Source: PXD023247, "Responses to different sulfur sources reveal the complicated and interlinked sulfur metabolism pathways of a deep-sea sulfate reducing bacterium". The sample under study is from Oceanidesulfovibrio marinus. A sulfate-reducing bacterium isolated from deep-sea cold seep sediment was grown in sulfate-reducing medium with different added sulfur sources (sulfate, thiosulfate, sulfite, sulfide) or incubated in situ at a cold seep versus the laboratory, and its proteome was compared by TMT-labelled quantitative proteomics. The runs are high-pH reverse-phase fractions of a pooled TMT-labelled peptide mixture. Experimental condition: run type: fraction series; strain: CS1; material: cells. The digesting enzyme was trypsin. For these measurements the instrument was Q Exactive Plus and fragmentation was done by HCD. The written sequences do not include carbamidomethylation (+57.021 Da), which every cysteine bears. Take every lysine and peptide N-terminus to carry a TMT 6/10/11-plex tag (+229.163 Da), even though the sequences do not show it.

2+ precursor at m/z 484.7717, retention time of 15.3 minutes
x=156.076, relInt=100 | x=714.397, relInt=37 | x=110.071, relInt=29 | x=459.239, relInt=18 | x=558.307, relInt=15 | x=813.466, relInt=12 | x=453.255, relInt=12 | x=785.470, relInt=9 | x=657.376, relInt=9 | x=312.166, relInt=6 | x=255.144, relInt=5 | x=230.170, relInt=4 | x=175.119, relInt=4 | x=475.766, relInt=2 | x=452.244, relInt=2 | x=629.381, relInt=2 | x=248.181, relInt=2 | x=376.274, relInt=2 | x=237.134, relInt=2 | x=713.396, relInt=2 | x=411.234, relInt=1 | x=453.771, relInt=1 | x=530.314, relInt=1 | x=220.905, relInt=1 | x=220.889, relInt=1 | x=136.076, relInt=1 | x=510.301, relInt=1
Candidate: GGDVVGVH [0.99]
Modified residues: only the fixed ones
Chemical formula: C39[13C]4H70N11[15N]O13
Precursor error: -0.1 ppm
Share of listed intensity explained: 90%
From protein: 4-hydroxy-tetrahydrodipicolinate reductase (dapB, A0ABX6NEU1)
Location: 203-210
Measured neutral mass: 967.529 Da
Specificity: one end was not made by the enzyme
Order taken from the database: G1-D3
Annotated peaks:
110.07: imm(H)
156.08: y1
230.17: cleaved tag
237.13: y2-H2O
255.14: y2
312.17: y3
411.23: y4
459.24: b3
475.77: parent-H2O++
510.30: y5
530.31: a4
558.31: b4
629.38: a5
657.38: b5
714.40: b6
785.47: a7
813.47: b7